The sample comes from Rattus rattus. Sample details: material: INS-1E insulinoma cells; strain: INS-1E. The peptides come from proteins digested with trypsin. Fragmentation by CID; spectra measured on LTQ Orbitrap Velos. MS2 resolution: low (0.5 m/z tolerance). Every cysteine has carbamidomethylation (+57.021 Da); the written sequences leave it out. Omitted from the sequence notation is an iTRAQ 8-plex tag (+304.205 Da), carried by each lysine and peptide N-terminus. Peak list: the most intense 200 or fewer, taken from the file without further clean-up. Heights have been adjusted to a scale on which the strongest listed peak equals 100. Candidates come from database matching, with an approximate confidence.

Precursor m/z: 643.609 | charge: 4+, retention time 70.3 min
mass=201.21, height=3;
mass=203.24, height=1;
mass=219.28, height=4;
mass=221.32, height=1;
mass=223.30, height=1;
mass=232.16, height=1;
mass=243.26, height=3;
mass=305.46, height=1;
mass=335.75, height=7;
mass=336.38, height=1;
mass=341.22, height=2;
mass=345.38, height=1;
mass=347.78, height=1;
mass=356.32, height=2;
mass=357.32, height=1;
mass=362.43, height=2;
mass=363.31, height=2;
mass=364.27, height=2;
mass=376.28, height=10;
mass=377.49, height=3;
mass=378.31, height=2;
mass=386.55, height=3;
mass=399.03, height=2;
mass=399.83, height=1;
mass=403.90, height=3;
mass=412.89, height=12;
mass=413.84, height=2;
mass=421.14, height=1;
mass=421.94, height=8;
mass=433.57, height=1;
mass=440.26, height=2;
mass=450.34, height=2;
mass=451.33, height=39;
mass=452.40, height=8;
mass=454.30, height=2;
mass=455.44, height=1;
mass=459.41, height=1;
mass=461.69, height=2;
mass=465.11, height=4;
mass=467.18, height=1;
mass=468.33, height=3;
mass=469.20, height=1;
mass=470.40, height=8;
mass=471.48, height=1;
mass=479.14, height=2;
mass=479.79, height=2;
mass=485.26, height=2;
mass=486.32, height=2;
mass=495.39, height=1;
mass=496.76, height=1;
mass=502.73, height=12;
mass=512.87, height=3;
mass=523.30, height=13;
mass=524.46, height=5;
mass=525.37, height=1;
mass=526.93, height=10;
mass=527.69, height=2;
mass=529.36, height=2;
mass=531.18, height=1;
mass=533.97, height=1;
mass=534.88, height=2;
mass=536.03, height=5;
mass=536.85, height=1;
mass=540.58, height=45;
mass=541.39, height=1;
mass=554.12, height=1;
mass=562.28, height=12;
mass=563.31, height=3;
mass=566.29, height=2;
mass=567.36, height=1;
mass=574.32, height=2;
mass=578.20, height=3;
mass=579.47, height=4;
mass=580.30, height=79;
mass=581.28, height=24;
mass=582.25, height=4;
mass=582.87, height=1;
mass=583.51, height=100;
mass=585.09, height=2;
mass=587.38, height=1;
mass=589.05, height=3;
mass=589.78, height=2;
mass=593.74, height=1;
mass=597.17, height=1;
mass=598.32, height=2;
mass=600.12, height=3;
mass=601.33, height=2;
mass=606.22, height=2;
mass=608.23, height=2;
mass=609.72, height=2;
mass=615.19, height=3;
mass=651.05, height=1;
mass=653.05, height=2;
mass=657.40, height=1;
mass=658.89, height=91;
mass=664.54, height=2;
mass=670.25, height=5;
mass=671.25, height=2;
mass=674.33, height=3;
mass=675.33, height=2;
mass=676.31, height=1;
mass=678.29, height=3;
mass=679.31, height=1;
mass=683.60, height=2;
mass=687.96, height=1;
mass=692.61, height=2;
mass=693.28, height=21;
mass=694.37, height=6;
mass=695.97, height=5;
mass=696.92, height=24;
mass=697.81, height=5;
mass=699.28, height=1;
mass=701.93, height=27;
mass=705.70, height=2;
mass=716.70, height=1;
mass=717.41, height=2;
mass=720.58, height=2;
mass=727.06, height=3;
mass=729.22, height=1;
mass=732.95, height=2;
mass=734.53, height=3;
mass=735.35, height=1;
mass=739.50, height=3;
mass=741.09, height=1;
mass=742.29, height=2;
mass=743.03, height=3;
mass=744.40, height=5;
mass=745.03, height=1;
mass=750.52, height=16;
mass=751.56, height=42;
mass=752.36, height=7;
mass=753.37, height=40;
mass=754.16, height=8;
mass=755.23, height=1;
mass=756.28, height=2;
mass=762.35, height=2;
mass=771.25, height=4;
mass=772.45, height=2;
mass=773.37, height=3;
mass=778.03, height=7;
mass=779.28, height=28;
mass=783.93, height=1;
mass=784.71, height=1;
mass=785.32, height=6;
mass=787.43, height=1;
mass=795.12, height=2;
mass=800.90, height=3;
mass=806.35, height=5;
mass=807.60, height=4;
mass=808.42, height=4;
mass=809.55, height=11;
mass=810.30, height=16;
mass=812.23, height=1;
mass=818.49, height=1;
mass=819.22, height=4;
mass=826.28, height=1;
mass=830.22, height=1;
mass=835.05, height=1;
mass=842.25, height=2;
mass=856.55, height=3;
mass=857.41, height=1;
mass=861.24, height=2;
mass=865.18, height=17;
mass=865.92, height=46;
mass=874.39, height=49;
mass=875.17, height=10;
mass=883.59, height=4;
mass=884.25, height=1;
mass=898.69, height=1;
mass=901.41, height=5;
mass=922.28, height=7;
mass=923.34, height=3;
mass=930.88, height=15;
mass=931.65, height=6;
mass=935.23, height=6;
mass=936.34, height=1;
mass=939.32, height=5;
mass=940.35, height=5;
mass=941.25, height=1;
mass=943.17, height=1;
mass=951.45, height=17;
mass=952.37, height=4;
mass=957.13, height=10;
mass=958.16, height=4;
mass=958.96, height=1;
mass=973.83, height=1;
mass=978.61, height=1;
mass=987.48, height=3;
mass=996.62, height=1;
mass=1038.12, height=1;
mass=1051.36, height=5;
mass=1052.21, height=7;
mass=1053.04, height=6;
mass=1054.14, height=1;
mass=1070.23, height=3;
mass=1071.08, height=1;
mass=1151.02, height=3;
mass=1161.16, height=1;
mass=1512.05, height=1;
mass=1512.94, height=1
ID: AFM[+15.9949]TADLPNELIELLEK [99%]
Theoretical neutral mass: 2570.4127 Da | Matched intensity: 38% | Bond coverage: 10 of 16 | Protein match: Clathrin heavy chain 1 (Cltc, P11442) | Precursor neutral mass: 2570.407 Da | Residues whose order the peaks leave open: D6-L7, P8-E13
Peaks accounted for:
376.28: b1
451.33: y1
452.40: y1 13C
523.30: b2
524.46: b2 13C
562.28: y2-H2O
580.30: y2
581.28: y2 13C
670.25: b3
671.25: b3 13C
693.28: y3
694.37: y3 13C
696.92: b10-H2O²⁺
751.56: y10²⁺
753.37: b11-H2O²⁺ or b4-H2O
771.25: b4
772.45: b4 13C
806.35: y4
810.30: b12-H2O²⁺ or b12-NH3²⁺
865.92: y12²⁺
874.39: b13-H2O²⁺
930.88: b14-H2O²⁺
951.45: y14²⁺